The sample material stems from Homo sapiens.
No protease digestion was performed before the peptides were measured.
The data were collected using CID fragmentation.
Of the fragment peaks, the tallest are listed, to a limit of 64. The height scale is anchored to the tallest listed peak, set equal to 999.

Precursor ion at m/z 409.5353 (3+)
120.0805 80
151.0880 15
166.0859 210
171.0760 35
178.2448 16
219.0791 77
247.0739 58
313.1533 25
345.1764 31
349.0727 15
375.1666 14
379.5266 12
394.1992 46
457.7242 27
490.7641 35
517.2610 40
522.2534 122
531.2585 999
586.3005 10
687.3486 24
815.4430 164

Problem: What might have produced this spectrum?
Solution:
* DMKTKYFFF, probability 0.99

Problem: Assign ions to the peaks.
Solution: 166.0859 = y(1), 313.1533 = y(2), 490.7641 = y(7) 2+, 247.0739 = b(2), 375.1666 = b(3), 457.7242 = b(7) 2+, 531.2585 = b(8) 2+, 586.3005 = b(5)-H2O, 522.2534 = b(8)-H2O 2+, 219.0791 = a(2), 120.0805 = Imm-F

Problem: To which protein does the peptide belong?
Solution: Signal peptidase complex subunit 3 (SPCS3, P61009), residues 122 to 130.